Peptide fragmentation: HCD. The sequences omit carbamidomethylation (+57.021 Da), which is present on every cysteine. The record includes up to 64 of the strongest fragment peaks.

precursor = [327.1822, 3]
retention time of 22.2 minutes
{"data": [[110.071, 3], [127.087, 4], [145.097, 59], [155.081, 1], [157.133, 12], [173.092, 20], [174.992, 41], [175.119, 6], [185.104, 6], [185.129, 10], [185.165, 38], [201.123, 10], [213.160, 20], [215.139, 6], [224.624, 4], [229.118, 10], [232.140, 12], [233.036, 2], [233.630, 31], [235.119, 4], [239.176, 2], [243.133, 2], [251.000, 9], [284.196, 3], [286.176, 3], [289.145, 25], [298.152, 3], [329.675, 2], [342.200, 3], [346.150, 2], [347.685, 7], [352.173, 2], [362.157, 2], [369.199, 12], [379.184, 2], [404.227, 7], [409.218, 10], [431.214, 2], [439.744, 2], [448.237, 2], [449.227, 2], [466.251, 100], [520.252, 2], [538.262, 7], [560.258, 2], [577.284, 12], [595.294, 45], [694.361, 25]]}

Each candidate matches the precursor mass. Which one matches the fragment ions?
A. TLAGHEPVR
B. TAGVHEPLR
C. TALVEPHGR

C. In terms of matched b and y ions, the counts are 6 for A, 5 for B and 14 for C.

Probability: 99%
Matched peaks:
mz,ion
110.07,imm H
145.10,a2
155.08,b2-H2O
157.13,int. AL-CO
173.09,b2
175.12,y1
185.10,y3²⁺
185.13,int. AL
185.17,int. LV-CO
201.12,int. VE-CO
213.16,int. LV
229.12,int. VE
232.14,y2
233.63,y4²⁺
235.12,int. PH
284.20,int. ALV
286.18,b3
289.15,y5-H2O²⁺
298.15,y5²⁺
342.20,int. LVE
347.69,y6²⁺
352.17,y3-NH3
369.20,y3
404.23,y7²⁺
439.74,y8²⁺
449.23,y4-NH3
466.25,y4
577.28,y5-H2O
595.29,y5
694.36,y6